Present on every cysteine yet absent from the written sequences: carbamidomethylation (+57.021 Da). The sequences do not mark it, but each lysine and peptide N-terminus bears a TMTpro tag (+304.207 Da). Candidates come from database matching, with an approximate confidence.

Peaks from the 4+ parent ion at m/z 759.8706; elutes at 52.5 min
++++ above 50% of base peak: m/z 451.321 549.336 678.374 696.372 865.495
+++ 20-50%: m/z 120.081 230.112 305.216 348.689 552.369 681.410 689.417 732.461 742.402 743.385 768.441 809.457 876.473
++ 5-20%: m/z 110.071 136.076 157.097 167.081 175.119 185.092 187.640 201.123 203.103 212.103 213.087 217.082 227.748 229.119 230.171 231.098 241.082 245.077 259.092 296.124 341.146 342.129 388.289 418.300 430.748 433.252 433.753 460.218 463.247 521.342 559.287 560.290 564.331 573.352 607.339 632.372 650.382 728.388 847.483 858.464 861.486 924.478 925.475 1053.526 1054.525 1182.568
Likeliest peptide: PFM(+15.99)LDEEGDTQTEETQPSETK [99%]
Mods: oxidation on M3
Molecular formula: C116[13C]14H204N26[15N]4O50S
Precursor mass error: +3.9 ppm
Neutral mass: 3035.453 Da
Assigned peaks:
  120.081 immonium F
  305.216 tag ion
  433.252 y_5++
  451.321 y_1
  521.342 a_2
  549.336 b_2
  552.369 y_2
  632.372 b_3-CH4SO
  681.410 y_3
  696.372 b_3
  768.441 y_4
  809.457 b_4
  847.483 y_5-H2O
  865.495 y_5
  924.478 b_5
  925.475 b_5 iso1
  1053.526 b_6
  1054.525 b_6 iso1
  1182.568 b_7

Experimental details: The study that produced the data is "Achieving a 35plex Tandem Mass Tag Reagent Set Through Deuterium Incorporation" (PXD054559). The origin of the sample is Homo sapiens. Cleavage enzyme: trypsin. For these spectra the fragmentation method was HCD.